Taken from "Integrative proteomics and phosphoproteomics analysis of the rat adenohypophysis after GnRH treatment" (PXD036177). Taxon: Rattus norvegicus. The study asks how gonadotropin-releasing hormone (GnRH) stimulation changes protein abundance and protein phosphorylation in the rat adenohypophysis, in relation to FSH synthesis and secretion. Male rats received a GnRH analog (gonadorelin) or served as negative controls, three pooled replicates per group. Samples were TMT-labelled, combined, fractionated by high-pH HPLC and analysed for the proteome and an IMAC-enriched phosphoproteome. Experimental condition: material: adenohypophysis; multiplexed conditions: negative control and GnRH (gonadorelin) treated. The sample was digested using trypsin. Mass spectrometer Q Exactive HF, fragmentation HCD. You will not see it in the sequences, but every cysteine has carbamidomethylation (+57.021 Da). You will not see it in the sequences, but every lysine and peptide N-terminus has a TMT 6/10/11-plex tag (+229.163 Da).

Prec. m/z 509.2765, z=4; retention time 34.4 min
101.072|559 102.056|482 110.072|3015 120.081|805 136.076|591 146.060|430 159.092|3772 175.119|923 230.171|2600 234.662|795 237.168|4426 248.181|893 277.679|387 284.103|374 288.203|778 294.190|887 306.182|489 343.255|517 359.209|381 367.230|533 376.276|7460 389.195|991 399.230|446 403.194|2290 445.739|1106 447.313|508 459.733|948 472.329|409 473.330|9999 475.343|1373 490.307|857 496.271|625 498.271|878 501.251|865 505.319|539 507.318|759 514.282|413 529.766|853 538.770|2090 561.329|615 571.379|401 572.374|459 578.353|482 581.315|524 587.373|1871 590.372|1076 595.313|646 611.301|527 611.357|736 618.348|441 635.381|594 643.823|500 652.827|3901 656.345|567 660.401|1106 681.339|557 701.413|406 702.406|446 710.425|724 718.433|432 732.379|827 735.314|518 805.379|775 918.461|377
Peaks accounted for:
376.276 → y_1 +K
473.330 → y_2 +P
237.168 → y_2^2
359.209 → b_1 +E
496.271 → b_2 +H
611.301 → b_3 +N[Deamidated]
805.379 → b_5 +GH
403.194 → b_5^2
918.461 → b_6 +I
459.733 → b_6^2
538.770 → b_8^2 +TG
595.313 → b_9^2 +I
652.827 → b_10^2 +D
501.251 → b_7-H2O^2
529.766 → b_8-H2O^2
643.823 → b_10-H2O^2
102.056 → immonium E
110.072 → immonium H
159.092 → immonium W
230.171 → intact tag
Assignment: EHN[Deamidated]GHITGIDWAPK
Confidence: 98%
Theoretical neutral mass: 2033.0736 Da; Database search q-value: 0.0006; From protein: Actin-related protein 2/3 complex subunit 1A (Arpc1a, Q99PD4); Protein positions: 50-63; Taxon: Rattus norvegicus; Measured neutral mass: 2033.077 Da